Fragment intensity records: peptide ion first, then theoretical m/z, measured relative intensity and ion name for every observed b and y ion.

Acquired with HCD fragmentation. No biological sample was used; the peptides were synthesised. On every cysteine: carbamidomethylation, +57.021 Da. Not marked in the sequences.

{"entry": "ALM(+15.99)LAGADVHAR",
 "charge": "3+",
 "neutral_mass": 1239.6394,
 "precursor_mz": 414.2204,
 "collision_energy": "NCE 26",
 "ms2": [[175.119, 80, "y1"], [185.128, 530, "b2"], [192.111, 180, "y3^2"], [241.645, 430, "y4^2"], [246.156, 190, "y2"], [299.159, 160, "y5^2"], [332.164, 560, "b3"], [334.677, 140, "y6^2"], [363.188, 680, "y7^2"], [383.215, 380, "y3"], [398.707, 890, "y8^2"], [445.248, 50, "b4"], [455.249, 490, "y9^2"], [482.283, 270, "y4"], [516.285, 30, "b5"], [528.766, 470, "y10^2"], [573.307, 10, "b6"], [585.308, 20, "y11^2"], [597.310, 310, "y5"], [668.347, 170, "y6"], [725.369, 1000, "y7"], [759.371, 10, "b8"], [796.406, 850, "y8"], [909.490, 80, "y9"]]}

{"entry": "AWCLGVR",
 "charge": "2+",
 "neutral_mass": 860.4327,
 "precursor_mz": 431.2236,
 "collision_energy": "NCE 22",
 "ms2": [[175.119, 20, "y1"], [258.124, 370, "b2"], [274.187, 10, "y2"], [302.665, 60, "y5^2"], [331.209, 140, "y3"], [395.705, 130, "y6^2"], [418.154, 100, "b3"], [444.293, 220, "y4"], [604.324, 1000, "y5"], [790.403, 20, "y6"]]}

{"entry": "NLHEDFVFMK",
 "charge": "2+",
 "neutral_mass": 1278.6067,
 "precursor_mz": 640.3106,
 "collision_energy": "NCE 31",
 "ms2": [[147.113, 470, "y1"], [228.134, 30, "b2"], [278.153, 370, "y2"], [365.193, 170, "b3"], [425.222, 260, "y3"], [494.236, 40, "b4"], [526.747, 1000, "y8^2"], [583.289, 60, "y9^2"], [609.263, 60, "b5"], [671.359, 110, "y5"], [756.331, 230, "b6"], [786.385, 140, "y6"], [855.400, 340, "b7"], [915.428, 380, "y7"], [1002.468, 190, "b8"], [1052.487, 330, "y8"]]}

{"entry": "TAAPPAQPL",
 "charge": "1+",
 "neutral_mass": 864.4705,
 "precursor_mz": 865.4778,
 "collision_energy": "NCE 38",
 "ms2": [[132.102, 128, "y1"], [173.092, 170, "b2"], [229.155, 362, "y2"], [244.129, 149, "b3"], [341.182, 64, "b4"], [357.213, 21, "y3"], [438.235, 43, "b5"], [509.272, 106, "b6"], [525.303, 106, "y5"], [622.356, 1000, "y6"], [637.330, 128, "b7"]]}

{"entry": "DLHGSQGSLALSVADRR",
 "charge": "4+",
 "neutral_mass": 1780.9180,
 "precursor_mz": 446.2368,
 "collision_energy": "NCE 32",
 "ms2": [[166.114, 120, "y2^2"], [175.119, 130, "y1"], [229.118, 20, "b2"], [308.680, 30, "y5^2"], [331.220, 200, "y2"], [348.159, 40, "b7^2"], [352.196, 270, "y6^2"], [366.177, 120, "b3"], [391.675, 10, "b8^2"], [408.738, 460, "y7^2"], [423.199, 60, "b4"], [444.257, 1000, "y8^2"], [500.799, 350, "y9^2"], [510.231, 80, "b5"], [517.284, 20, "y4"], [544.315, 140, "y10^2"], [572.825, 210, "y11^2"], [616.353, 10, "y5"], [638.289, 40, "b6"], [695.311, 90, "b7"], [703.385, 30, "y6"], [782.343, 80, "b8"], [895.427, 20, "b9"]]}

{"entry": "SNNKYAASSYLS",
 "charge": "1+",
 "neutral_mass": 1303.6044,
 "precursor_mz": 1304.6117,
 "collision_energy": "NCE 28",
 "ms2": [[202.082, 260, "b2"], [316.125, 180, "b3"], [444.220, 530, "b4"], [607.283, 1000, "b5"], [678.321, 1000, "b6"], [749.358, 860, "b7"], [836.390, 440, "b8"], [861.399, 160, "y8"], [923.422, 260, "b9"], [989.494, 130, "y9"], [1086.485, 510, "b10"], [1103.537, 120, "y10"], [1199.569, 980, "b11"]]}

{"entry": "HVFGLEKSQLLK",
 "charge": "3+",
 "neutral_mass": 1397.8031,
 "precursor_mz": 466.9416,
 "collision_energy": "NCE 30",
 "ms2": [[147.113, 870, "y1"], [237.135, 1000, "b2"], [260.197, 330, "y2"], [358.737, 180, "y6^2"], [373.281, 120, "y3"], [384.203, 140, "b3"], [406.227, 30, "b7^2"], [423.258, 40, "y7^2"], [441.224, 500, "b4"], [449.743, 80, "b8^2"], [479.800, 100, "y8^2"], [501.340, 100, "y4"], [508.311, 190, "y9^2"], [513.772, 250, "b9^2"], [554.309, 610, "b5"], [570.314, 210, "b10^2"], [581.845, 830, "y10^2"], [588.372, 900, "y5"], [626.856, 60, "b11^2"], [631.379, 370, "y11^2"], [683.351, 660, "b6"], [716.466, 430, "y6"], [811.446, 90, "b7"], [845.509, 200, "y7"], [1015.615, 120, "y9"]]}

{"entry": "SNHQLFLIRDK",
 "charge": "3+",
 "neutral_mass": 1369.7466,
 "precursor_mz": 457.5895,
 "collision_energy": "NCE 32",
 "ms2": [[147.113, 80, "y1"], [202.082, 70, "b2"], [234.104, 20, "b4^2"], [262.140, 40, "y2"], [266.166, 50, "y4^2"], [290.646, 30, "b5^2"], [322.708, 130, "y5^2"], [339.141, 190, "b3"], [396.242, 70, "y6^2"], [418.241, 230, "y3"], [452.784, 30, "y7^2"], [467.200, 410, "b4"], [516.814, 40, "y8^2"], [531.325, 930, "y4"], [580.284, 410, "b5"], [585.343, 160, "y9^2"], [612.828, 20, "b10^2"], [642.365, 10, "y10^2"], [644.409, 1000, "y5"], [727.352, 150, "b6"], [791.477, 360, "y6"], [840.436, 20, "b7"], [904.561, 130, "y7"], [1032.620, 50, "y8"]]}